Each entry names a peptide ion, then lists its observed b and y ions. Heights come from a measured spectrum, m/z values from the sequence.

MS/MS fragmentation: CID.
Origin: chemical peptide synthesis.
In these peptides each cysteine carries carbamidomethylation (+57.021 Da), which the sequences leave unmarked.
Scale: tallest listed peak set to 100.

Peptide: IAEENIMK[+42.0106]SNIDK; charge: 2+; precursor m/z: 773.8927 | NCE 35
-----
> 262.140 | 8 <y2>
> 314.171 | 3 <b3>
> 375.224 | 5 <y3>
> 443.214 | 5 <b4>
> 486.247 | 2 <b8++>
> 489.267 | 20 <y4>
> 495.768 | 1 <y8++>
> 529.763 | 3 <b9++>
> 557.257 | 11 <b5>
> 576.299 | 67 <y5>
> 617.311 | 3 <y10++>
> 643.326 | 3 <b11++>
> 670.341 | 30 <b6>
> 681.832 | 16 <y11++>
> 700.840 | 4 <b12++>
> 717.351 | 9 <y12++>
> 746.404 | 41 <y6>
> 801.381 | 10 <b7>
> 877.445 | 100 <y7>
> 971.487 | 31 <b8>
> 990.529 | 21 <y8>
> 1058.519 | 7 <b9>
> 1104.572 | 31 <y9>
> 1172.562 | 4 <b10>
> 1233.614 | 16 <y10>
> 1285.646 | 23 <b11>
> 1362.657 | 9 <y11>
> 1400.673 | 9 <b12>
> 1433.694 | 2 <y12>
-----

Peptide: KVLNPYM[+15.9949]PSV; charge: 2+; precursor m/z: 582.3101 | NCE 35
-----
> 205.118 | 3 <y2>
> 302.171 | 62 <y3>
> 341.255 | 13 <b3>
> 431.728 | 6 <b7++>
> 449.206 | 6 <y4>
> 455.298 | 26 <b4>
> 480.255 | 2 <b8++>
> 523.771 | 52 <b9++>
> 552.350 | 2 <b5>
> 612.270 | 1 <y5>
> 709.323 | 56 <y6>
> 715.414 | 8 <b6>
> 823.365 | 22 <y7>
> 862.449 | 100 <b7>
> 936.450 | 2 <y8>
> 1046.534 | 2 <b9>
-----

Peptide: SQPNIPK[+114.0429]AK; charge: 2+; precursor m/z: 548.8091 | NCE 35
-----
> 216.098 | 12 <b2>
> 441.264 | 100 <y7++>
> 540.278 | 8 <b5>
> 557.341 | 11 <y4>
> 670.425 | 1 <y5>
> 881.520 | 42 <y7>
-----

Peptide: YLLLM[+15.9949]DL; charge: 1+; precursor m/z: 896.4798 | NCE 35
-----
> 277.155 | 11 <b2>
> 390.239 | 34 <b3>
> 394.164 | 52 <y3>
> 503.323 | 19 <b4>
> 507.248 | 49 <y4>
> 620.332 | 66 <y5>
> 650.358 | 83 <b5>
> 733.416 | 3 <y6>
> 765.385 | 100 <b6>
-----